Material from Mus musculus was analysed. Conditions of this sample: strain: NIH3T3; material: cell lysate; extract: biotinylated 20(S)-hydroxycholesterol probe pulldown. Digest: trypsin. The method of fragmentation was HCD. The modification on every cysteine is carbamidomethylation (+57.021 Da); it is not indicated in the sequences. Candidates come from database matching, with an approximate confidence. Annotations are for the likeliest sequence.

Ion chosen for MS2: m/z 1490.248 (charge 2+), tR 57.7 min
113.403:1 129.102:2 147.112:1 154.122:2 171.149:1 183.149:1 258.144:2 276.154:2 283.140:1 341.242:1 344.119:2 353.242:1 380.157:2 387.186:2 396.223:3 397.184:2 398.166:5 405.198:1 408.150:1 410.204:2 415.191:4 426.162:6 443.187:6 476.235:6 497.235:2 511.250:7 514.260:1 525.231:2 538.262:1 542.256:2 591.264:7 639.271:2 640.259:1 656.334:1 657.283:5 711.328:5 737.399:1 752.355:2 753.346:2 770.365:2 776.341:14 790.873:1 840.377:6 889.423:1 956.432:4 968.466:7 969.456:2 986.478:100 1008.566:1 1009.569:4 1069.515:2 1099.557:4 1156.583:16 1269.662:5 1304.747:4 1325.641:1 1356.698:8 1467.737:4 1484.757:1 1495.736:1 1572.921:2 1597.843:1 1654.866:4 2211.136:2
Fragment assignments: y(1) +K (147.112), y(2) +E (276.154), y(3) +E (405.198), y(4) +A (476.235), y(5) +D (591.264), y(7) +GQ (776.341), y(8) +L (889.423), y(9) +P (986.478), y(10) +I (1099.557), y(11) +G (1156.583), y(12) +L (1269.662), y(13) +S (1356.698), y(14) +Q (1484.757), y(15) +L (1597.843), y(16) +G (1654.866), b(4) (344.119), b(5) +V (443.187), b(6) +V (542.256), b(7) +D (657.283), b(8) +I (770.365), b(10) +GE (956.432), b(11) +L (1069.515), b(13) +QQ (1325.641), b(15) +GL (1495.736), y(1)-H2O (129.102), y(2)-H2O (258.144), y(3)-H2O (387.186), y(9)-H2O (968.466), y(9)-NH3 (969.456), y(14)-NH3 (1467.737), b(5)-NH3 (426.162), b(6)-NH3 (525.231), b(7)-H2O (639.271), b(7)-NH3 (640.259), b(8)-H2O (752.355), b(8)-NH3 (753.346), a(5) (415.191), a(6) (514.260), int PLGQ (396.223), int PLGQD (511.250)
Putative IDs:
1) NGDGVVDIGELQQGLQSLGIPLGQDAEEK: 99%
Molecular formula: C126H207N35O48
Calculated monoisotopic mass: 2978.4833 Da
Cleavages seen: 22 of 28
Protein: Mitochondrial adenyl nucleotide antiporter SLC25A24 (Slc25a24, Q8BMD8)
Precursor neutral mass: 2978.481 Da
Order taken from the database: N1-G4, G9-E10, G23-Q24